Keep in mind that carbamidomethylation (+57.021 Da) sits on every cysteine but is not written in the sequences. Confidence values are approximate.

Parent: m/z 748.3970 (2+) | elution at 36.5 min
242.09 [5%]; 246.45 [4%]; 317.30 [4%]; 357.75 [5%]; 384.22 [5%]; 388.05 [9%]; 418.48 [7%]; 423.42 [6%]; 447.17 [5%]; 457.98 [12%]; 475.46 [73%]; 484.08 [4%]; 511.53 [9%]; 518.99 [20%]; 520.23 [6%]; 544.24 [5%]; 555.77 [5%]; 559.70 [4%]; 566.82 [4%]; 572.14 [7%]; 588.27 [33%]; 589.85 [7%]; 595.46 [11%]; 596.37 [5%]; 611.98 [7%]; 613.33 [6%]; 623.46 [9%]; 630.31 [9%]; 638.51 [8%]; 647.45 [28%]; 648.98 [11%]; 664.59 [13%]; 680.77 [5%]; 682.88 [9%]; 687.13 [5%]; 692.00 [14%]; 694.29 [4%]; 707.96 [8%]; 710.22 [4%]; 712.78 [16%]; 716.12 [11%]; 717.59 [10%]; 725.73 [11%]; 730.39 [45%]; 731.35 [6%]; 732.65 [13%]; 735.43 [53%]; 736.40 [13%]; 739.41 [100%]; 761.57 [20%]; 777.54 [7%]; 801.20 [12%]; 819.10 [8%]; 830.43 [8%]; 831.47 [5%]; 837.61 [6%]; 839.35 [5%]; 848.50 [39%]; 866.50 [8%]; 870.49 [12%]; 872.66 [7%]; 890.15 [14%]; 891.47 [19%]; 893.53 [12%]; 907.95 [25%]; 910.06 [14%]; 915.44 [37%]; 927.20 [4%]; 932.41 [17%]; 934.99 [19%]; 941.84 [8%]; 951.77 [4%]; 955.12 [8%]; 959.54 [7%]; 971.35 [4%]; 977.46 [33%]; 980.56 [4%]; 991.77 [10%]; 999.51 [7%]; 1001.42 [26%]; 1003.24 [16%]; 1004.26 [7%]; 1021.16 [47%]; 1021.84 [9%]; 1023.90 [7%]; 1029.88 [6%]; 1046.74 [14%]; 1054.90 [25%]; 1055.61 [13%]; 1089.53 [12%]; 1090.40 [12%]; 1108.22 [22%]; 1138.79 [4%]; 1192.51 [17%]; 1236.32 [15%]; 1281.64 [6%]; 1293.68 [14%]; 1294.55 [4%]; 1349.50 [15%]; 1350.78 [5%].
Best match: AMTSQEIFLSQIK, probability 99%
Chemical formula: C66H110N16O21S | Mass error: +2.8 ppm | Share of listed intensity explained: 44% | Bonds covered: 11 of 12 | Source protein: Cell wall hydrolase/muramidase (acm2, F9URD9)
Interpreted peaks:
242.09,y2-H2O
388.05,y3
475.46,y4
518.99,b5
588.27,y5
647.45,y11 2+
712.78,y12 2+
735.43,y6
736.40,y6 isotope
739.41,p-H2O 2+
830.43,y7-H2O
848.50,y7
890.15,b8-H2O
959.54,y8-H2O
977.46,y8
1003.24,b9-H2O
1021.16,b9
1108.22,b10
1192.51,y10
1236.32,b11
1293.68,y11
1294.55,y11 isotope
1349.50,b12

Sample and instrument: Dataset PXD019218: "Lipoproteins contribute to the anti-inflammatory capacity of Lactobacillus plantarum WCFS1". The analysed material came from Lactiplantibacillus plantarum WCFS1. Lactobacillus plantarum WCFS1 wild type and its lgt (prolipoprotein diacylglyceryl transferase) deletion mutant were compared by proteomics of culture supernatant proteins. The aim was to see how loss of lipoprotein acylation changes the secreted proteins, including release of lipoproteins. The sample: strain: WCFS1; material: culture supernatant proteins; medium: chemically defined medium; extract: TCA precipitation, SDS-PAGE gel slices; genotype: lgt deletion mutant; fraction: gel slice 1. For digestion, trypsin was used. The peptide ions were fragmented by CID; the mass spectrometer was LTQ Orbitrap. Low-resolution MS/MS; allow 0.5 m/z on fragment masses.